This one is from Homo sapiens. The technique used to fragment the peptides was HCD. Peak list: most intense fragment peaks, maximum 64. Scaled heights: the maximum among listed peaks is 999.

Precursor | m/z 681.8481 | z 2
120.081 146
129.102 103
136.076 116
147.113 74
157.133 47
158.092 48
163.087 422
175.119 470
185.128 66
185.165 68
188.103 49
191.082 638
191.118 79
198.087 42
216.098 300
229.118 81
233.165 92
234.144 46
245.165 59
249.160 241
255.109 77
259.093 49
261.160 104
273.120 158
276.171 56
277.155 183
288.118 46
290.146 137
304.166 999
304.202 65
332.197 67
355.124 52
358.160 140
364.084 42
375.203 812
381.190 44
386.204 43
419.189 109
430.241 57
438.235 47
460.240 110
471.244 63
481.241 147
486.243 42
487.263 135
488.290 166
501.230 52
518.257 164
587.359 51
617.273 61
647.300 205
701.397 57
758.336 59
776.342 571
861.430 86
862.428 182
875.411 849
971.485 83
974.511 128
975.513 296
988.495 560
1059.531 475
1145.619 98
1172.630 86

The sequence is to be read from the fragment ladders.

At charge 2+, a precursor m/z of 681.8481 gives a neutral mass of 1361.682 Da.

The y series goes from the C-terminus, and its starting value is water plus a proton (19.018):
y1 175.119: +156.101 = R
y2 290.146: +115.027 = D
y3 419.189: +129.043 = E
y4 518.257: +99.068 = V
y5 647.300: +129.043 = E
y6 776.342: +129.042 = E
y7 875.411: +99.069 = V
y8 988.495: +113.084 = L/I
y9 1059.531: +71.036 = A
The last y ion falls 303.16 short of MH+, which corresponds to tentatively F + R, order unknown

b-ion ladder, read starting at the N-terminus, from a single proton (1.007):
b1 191.082: +190.075 = F with the terminal +43.01
b2 304.166: +113.084 = L/I
b3 375.203: +71.037 = A
b4 488.290: +113.087 = L/I
b5 587.359: +99.069 = V

The peptide matched here is [Carbamyl]-FLALVEEVEDR; its mass is calculated as 1361.683 Da. Telling L from I takes more than these masses.

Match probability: 99%
Labelled peaks: y1 at 175.12 | y2 at 290.15 | y3 at 419.19 | y4 at 518.26 | y5 at 647.30 | y6 at 776.34 | y7 at 875.41 | y8 at 988.50 | y9 at 1059.53 | b1 at 191.08 | b2 at 304.17 | b3 at 375.20 | b4 at 488.29 | b5 at 587.36 | y1-NH3 at 158.09 | y2-NH3 at 273.12 | y4-NH3 at 501.23 | y6-H2O at 758.34 | a1 at 163.09 | a2 at 276.17 | internal-LA-CO at 157.13 | internal-LA at 185.13 | internal-VE at 229.12 | internal-EE at 259.09 | internal-VEE at 358.16 | internal-LVEE at 471.24 | imm(F) at 120.08